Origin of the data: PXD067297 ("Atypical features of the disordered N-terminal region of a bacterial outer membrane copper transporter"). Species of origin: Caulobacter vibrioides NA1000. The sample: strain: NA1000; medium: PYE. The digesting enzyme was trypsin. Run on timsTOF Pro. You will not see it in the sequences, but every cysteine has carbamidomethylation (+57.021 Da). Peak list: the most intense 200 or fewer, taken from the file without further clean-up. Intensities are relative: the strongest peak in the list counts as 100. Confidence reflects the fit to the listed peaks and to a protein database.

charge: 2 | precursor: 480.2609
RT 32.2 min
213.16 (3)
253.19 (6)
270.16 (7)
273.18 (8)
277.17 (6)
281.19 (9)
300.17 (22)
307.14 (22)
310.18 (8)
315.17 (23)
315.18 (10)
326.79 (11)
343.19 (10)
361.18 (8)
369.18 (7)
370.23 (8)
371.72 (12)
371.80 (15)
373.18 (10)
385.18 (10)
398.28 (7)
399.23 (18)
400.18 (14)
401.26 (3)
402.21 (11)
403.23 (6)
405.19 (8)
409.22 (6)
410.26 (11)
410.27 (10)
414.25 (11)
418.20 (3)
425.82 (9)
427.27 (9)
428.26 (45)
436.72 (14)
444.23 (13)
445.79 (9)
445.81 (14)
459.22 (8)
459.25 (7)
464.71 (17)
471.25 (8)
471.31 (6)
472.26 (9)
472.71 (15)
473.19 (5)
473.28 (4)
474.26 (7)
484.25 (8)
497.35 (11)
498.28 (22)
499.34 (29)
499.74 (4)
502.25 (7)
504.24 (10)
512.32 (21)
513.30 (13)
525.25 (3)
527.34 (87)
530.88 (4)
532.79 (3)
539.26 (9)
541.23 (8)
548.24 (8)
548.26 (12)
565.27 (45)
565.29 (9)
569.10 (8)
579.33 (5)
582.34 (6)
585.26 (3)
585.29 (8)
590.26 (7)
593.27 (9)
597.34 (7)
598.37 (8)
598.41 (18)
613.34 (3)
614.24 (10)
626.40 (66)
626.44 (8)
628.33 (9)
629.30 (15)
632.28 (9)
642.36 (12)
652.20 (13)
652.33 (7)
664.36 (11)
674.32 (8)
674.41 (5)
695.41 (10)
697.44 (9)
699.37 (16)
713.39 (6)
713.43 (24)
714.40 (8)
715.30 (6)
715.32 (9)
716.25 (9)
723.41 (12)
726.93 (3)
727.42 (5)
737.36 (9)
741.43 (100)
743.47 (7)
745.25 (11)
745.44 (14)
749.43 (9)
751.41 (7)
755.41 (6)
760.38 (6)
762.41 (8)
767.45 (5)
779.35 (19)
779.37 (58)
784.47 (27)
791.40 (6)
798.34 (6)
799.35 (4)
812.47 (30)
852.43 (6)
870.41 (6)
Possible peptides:
1. KWIVVDAE, probable, 95%
PTMs: none
Formula: C45H70N10O13
Calculated mass: 958.5124 Da
Precursor error: -5.3 ppm
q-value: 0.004
Stretches of unproven order: K1-W2
Annotation:
b2 315.18
b3-H2O 410.26
b3 428.26
precursor-H2O^2 471.25
b4 527.34
a5 598.41
b5 626.40
b6-H2O 723.41
b6 741.43
a7 784.47
b7 812.47